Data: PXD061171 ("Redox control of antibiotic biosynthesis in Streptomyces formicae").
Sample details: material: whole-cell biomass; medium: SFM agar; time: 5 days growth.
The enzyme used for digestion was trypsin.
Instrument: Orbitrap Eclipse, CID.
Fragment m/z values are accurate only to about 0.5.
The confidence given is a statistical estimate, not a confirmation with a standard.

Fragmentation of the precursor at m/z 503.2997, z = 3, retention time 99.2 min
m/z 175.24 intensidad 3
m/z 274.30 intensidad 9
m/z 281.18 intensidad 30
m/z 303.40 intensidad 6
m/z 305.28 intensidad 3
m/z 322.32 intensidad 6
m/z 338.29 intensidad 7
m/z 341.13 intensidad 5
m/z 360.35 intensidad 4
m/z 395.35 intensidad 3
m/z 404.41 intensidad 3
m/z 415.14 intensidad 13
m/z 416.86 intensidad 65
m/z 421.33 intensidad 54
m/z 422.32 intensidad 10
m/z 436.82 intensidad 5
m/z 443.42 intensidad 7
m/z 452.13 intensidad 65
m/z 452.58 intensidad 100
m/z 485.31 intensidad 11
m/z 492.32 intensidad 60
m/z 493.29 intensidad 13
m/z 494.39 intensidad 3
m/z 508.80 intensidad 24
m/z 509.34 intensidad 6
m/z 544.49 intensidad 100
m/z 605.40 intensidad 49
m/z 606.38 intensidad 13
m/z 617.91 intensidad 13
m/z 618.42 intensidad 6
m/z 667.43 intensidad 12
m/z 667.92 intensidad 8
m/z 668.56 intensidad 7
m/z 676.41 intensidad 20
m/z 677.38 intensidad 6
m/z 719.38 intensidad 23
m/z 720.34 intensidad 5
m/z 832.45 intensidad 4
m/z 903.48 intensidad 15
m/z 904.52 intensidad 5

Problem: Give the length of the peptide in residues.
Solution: The peptide is 11 residues long.

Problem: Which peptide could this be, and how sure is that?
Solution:
* [TMTpro]-EVADLALAFVR (0.99)

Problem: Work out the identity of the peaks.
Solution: y1 = 175.24, y2 = 274.30, y3 = 421.33, y4 = 492.32, y5 = 605.40, y5^2 = 303.40, y6 = 676.41, y7^2 = 395.35, b4 = 719.38, b5 = 832.45, b5^2 = 416.86, b6 = 903.48, b6^2 = 452.13, b7^2 = 508.80, b8^2 = 544.49, b9^2 = 617.91, b10^2 = 667.43, b6-H2O^2 = 443.42, y3 iso1 = 422.32, y4 iso1 = 493.29, y5 iso1 = 606.38, y6 iso1 = 677.38, b4 iso1 = 720.34

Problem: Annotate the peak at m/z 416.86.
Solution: m/z 416.86: b5^2, the first 5 residues (EVADL), charge 2+.

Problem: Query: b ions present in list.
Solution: b4, b5, b6, b7, b8, b9 and b10.